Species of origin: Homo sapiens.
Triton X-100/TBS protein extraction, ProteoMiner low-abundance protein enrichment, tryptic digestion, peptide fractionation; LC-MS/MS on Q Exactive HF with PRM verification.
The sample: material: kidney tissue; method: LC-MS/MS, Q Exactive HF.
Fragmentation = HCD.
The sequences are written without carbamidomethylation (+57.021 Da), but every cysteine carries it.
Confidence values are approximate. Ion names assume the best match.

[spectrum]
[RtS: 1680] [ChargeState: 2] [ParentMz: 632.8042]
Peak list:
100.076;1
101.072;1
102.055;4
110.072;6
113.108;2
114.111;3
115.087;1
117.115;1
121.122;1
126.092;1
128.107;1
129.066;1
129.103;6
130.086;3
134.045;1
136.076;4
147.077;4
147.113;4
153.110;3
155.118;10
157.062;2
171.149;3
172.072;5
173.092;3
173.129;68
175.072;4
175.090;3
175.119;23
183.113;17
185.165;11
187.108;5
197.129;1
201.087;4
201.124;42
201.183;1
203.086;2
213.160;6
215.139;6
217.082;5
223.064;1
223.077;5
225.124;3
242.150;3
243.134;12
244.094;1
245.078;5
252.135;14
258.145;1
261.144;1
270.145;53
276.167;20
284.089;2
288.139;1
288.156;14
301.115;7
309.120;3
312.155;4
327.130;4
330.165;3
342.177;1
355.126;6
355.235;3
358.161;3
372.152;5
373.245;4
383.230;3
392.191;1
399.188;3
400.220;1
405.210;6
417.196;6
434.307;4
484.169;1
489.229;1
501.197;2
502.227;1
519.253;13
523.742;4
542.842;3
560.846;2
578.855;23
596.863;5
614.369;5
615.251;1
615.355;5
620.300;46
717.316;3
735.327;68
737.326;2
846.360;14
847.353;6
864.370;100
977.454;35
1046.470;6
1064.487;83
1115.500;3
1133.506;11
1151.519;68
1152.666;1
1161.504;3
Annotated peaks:
102.055: Imm-E
147.077: int SS-CO
157.062: int SS-H2O
173.129: a2
175.072: int SS
175.119: y1
183.113: b2-H2O
201.124: b2
215.139: int LE-CO
217.082: int DT
225.124: int LE-H2O
243.134: int LE
244.094: int NE
245.078: int ED
270.145: b3-H2O
276.167: y2
288.156: b3
312.155: int SLE-H2O
330.165: int SLE
358.161: int LED
383.230: b4-H2O
405.210: y3
417.196: int SSLE
489.229: y8²⁺
502.227: y4-NH3
519.253: y4
523.742: y9-H2O²⁺
620.300: y5
717.316: y6-H2O
735.327: y6
846.360: y7-H2O
864.370: y7
977.454: y8
1046.470: y9-H2O
1064.487: y9
1133.506: y10-H2O
1151.519: y10
ID: ISSLEDTNETR (confidence 0.99)
Explained intensity: 77%; Bond coverage: 10 of 10; Measured neutral mass: 1263.594 Da; Residues whose order the peaks leave open: none